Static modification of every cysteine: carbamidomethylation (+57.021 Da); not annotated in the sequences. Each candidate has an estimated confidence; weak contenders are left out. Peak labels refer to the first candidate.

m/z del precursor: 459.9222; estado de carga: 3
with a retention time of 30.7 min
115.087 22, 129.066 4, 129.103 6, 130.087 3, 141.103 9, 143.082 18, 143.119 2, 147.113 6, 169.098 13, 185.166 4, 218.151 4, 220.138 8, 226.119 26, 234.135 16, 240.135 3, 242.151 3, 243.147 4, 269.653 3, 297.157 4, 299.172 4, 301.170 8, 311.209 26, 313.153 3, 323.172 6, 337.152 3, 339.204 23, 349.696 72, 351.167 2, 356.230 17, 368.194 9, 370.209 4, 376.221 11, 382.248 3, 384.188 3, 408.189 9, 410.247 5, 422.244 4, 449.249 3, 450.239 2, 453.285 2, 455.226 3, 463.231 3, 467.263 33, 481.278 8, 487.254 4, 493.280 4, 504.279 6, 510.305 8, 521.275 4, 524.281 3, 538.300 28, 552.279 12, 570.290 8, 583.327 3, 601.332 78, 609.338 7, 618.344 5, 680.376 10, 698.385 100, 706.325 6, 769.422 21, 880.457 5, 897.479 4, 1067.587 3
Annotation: a2+ 115.087, int(AG) 129.066, y1-H2O+ 129.103, y1-NH3+ 130.087, int(AP-CO) 141.103, b2+ 143.082, y1+ 147.113, int(AP) 169.098, y2+ 218.151, int(PQ) 226.119, b3+ 240.135, int(IQ) 242.151, int(QAP) 297.157, int(GIQ) 299.172, y6++ 301.170, int(PQS) 313.153, int(PPQ) 323.172, int(PAGI) 339.204, y7++ 349.696, b5+ 368.194, int(AGIQ) 370.209, y4+ 376.221, int(PQSA) 384.188, y9++ 449.249, a6+ 453.285, int(PQSAA) 455.226, int(PAGIQ) 467.263, b6+ 481.278, y5-NH3+ 487.254, y5+ 504.279, int(PAGIQA) 538.300, int(PPQSAA) 552.279, y6-H2O+ 583.327, y6+ 601.332, b7+ 609.338, y13++ 618.344, b8+ 680.376, y7+ 698.385, y8+ 769.422, y9-NH3+ 880.457, y9+ 897.479, y11+ 1067.587
Proposed peptide: AAPAGIQAPPQSAAK 99%
PTMs: none
Mass error: +2.6 ppm
Backbone bonds with an ion: 12 of 14
From protein: Apoptosis-associated speck-like protein containing a CARD (PYCARD, Q9ULZ3)
Residues: 95-109
Organism: Homo sapiens
Precursor neutral mass: 1376.745 Da
Order not fixed by the main ion series: S12-A13

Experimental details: Taxon: Homo sapiens. The technique used to fragment the peptides was HCD.